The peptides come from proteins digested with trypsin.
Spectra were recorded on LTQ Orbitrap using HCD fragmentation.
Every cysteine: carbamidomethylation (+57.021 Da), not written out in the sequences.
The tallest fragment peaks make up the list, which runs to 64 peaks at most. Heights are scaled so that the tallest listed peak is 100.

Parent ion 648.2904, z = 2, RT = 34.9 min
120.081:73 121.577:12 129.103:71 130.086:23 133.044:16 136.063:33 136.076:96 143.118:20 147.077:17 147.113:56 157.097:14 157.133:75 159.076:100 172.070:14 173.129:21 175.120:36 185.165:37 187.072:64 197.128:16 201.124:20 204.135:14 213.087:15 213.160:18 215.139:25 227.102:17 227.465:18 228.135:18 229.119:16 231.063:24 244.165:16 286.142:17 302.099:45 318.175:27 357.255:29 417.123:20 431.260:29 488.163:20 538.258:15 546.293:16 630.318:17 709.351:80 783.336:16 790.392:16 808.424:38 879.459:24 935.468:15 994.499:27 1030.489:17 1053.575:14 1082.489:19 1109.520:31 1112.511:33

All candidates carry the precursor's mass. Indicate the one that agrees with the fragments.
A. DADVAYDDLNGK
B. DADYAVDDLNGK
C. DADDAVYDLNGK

Option C, DADDAVYDLNGK.

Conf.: firm, 99%
Marked peaks: 129.103 is y1-18 | 130.086 is y1-17 | 136.076 is imm Y | 147.113 is y1 | 159.076 is a2 | 172.070 is int NG | 187.072 is b2 | 201.124 is int DL-28 | 204.135 is y2 | 228.135 is int LN | 229.119 is int DL | 231.063 is int DD | 286.142 is int DAV | 302.099 is b3 | 318.175 is y3 | 417.123 is b4 | 431.260 is y4 | 488.163 is b5 | 546.293 is y5 | 709.351 is y6 | 808.424 is y7 | 879.459 is y8 | 994.499 is y9 | 1109.520 is y10